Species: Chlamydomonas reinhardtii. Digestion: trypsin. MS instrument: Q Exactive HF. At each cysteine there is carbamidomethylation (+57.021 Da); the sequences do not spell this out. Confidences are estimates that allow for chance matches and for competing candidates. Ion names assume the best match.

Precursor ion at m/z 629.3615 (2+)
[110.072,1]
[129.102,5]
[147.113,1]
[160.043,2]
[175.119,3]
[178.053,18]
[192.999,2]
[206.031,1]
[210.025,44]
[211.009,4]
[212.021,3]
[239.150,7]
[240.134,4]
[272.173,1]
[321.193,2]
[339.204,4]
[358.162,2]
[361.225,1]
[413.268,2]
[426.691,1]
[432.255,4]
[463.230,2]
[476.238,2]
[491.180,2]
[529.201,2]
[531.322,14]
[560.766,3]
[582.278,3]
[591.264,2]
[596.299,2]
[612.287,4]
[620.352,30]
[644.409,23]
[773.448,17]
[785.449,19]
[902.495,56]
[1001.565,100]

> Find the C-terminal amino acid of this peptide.
R, arginine.

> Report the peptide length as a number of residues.
Length: 11 residues.

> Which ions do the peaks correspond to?
175.119,y1
239.150,b2-H2O
240.134,b2-NH3
339.204,b3-NH3
358.162,int(VEE)
432.255,y4
531.322,y5
596.299,b5-H2O
620.352,parent-H2O++
644.409,y6
773.448,y7
902.495,y8
1001.565,y9

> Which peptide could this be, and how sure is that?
{"QKVEEIVSVAR": "very high"}

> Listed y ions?
y1, y4, y5, y6, y7, y8 and y9.